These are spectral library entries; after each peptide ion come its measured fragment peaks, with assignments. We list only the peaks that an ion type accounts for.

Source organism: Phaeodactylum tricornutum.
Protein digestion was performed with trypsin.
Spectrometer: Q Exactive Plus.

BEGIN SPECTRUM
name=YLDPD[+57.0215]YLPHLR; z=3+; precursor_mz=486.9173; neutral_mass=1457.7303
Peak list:
- 110.07: 9 H immonium
- 136.08: 100 Y immonium
- 175.12: 17 y_1
- 185.09: 11 int(DP-CO)
- 213.09: 3 int(DP)
- 235.12: 9 int(PH)
- 242.11: 3 int(PD[+57.0215]-CO)
- 249.16: 35 a_2
- 261.66: 3 y_4++
- 270.11: 20 int(PD[+57.0215])
- 277.15: 5 b_2
- 288.20: 4 y_2
- 308.12: 5 int(D[+57.0215]Y-CO)
- 336.12: 3 int(D[+57.0215]Y)
- 385.13: 11 int(DPD[+57.0215])
- 425.26: 4 y_3
- 433.17: 10 int(PD[+57.0215]Y)
- 505.29: 6 y_4-NH3
- 522.31: 49 y_4
- 534.28: 11 y_8++
- 548.20: 3 int(DPD[+57.0215]Y)
- 635.40: 13 y_5
- 661.28: 3 b_5
- 798.46: 19 y_6
- 970.51: 16 y_7
- 1067.55: 3 y_8
END SPECTRUM
Probability: 0.90

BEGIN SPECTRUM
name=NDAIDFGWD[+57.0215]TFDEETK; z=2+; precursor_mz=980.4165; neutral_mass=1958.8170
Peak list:
- 147.11: 11 y_1
- 159.09: 17 W immonium
- 202.08: 8 a_2
- 213.05: 6 b_2-NH3
- 230.08: 87 b_2
- 235.11: 7 int(DF-CO)
- 248.16: 10 y_2
- 263.10: 6 int(DF)
- 273.12: 9 a_3
- 283.10: 7 b_3-H2O
- 284.09: 11 b_3-NH3
- 301.11: 100 b_3
- 359.19: 5 y_3-H2O
- 377.20: 5 y_3
- 416.16: 6 int(GWD[+57.0215])
- 488.24: 5 y_4-H2O
- 506.25: 18 y_4
- 621.27: 15 y_5
- 768.33: 12 y_6
- 869.38: 12 y_7
- 1041.43: 17 y_8
- 1227.52: 13 y_9
- 1284.54: 27 y_10
- 1431.60: 14 y_11
- 1546.63: 23 y_12
END SPECTRUM
Probability: 0.90